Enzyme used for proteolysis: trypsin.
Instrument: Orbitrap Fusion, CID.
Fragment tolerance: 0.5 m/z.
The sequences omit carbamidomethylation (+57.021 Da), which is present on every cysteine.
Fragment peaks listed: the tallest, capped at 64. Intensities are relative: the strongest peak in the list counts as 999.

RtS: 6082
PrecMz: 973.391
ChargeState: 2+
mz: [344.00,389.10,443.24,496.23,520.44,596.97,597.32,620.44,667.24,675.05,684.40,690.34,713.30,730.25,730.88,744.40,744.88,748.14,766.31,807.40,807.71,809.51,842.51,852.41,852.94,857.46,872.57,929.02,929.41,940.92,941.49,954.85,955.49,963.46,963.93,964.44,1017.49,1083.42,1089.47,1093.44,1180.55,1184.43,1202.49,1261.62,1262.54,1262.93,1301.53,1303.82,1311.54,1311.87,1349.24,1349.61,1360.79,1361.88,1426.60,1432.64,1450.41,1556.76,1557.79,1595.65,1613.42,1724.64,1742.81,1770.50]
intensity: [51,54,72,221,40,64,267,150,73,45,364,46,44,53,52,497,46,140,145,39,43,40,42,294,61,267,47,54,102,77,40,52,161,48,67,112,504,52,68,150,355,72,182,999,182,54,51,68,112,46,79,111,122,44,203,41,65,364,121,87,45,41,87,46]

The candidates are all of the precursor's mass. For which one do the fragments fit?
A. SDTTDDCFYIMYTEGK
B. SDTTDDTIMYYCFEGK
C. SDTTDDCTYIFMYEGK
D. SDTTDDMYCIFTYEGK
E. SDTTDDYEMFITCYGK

Candidate D.

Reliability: 0.99
Fragment assignments:
496.23: y4
597.32: y5
744.40: y6
857.46: y7
1017.49: y8
1180.55: y9
1311.54: y10
1426.60: y11
872.57: y14(2+)
766.31: b7
929.41: b8
1089.47: b9
1202.49: b10
1349.61: b11
1742.81: b14
748.14: b7-H2O
1184.43: b10-H2O
1432.64: b12-H2O
1595.65: b13-H2O
1724.64: b14-H2O
964.44: p-H2O(2+)